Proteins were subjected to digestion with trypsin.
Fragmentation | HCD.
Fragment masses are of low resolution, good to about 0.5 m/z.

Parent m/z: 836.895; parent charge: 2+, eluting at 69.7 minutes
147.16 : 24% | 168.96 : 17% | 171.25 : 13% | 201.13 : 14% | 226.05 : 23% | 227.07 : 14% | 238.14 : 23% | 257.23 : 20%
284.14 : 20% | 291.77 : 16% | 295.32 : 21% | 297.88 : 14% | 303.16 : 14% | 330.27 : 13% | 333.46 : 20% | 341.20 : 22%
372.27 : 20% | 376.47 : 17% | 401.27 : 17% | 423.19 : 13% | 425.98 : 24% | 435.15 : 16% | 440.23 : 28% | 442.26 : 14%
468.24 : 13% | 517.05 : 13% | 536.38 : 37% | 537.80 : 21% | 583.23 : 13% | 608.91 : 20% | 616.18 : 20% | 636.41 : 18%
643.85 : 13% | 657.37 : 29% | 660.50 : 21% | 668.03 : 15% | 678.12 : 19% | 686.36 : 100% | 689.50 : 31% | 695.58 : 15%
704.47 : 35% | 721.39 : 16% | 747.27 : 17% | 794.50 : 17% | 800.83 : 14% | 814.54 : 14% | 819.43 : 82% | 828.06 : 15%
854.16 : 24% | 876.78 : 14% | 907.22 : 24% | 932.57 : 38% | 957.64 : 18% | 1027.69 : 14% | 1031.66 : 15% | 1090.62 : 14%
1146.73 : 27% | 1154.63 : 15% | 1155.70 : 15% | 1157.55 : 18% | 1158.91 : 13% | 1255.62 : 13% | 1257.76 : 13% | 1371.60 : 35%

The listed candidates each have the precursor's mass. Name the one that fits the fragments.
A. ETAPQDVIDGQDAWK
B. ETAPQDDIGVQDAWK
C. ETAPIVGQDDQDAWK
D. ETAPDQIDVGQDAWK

ETAPQDVIDGQDAWK, listed as A.

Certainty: very strong
Explained peaks:
147.16: y1
284.14: b3-H2O
333.46: y2
686.36: y12^2+
704.47: y6
819.43: y7
828.06: precursor-H2O^2+
932.57: y8
1031.66: y9
1146.73: y10
1154.63: b11
1257.76: y11-NH3
1371.60: y12